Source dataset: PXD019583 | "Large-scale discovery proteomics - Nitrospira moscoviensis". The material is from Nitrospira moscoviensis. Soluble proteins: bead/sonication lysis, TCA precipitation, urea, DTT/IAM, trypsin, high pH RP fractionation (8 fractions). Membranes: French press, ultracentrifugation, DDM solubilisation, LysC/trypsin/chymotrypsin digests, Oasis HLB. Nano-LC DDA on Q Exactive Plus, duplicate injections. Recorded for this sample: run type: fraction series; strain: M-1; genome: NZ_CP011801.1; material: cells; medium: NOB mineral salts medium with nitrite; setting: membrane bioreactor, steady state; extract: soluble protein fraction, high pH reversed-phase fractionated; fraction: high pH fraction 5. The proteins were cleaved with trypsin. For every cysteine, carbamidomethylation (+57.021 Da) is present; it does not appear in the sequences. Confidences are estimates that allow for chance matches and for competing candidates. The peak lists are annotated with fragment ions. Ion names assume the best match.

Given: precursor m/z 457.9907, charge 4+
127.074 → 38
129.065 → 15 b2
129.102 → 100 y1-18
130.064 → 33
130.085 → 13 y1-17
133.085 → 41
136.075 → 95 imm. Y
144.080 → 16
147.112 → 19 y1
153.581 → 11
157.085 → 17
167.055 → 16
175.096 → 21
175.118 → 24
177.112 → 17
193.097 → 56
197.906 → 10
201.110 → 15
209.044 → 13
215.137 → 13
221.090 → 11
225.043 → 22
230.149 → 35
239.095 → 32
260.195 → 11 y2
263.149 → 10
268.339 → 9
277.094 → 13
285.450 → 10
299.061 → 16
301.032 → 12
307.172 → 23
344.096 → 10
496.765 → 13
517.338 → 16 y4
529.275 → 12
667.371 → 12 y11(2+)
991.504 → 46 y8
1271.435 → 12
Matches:
  GAFGYLTKPFDDKELK: probable
Mods: none; Theoretical neutral mass: 1827.9407 Da; Precursor error: -3.8 ppm; Explained intensity: 36%; Cleavages seen: 6 of 15; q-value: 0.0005; Source protein: Putative DNA-binding response regulator in two-component system (yfhA, A0A0K2GCF9); Protein's organism: Nitrospira moscoviensis; Precursor neutral mass: 1827.934 Da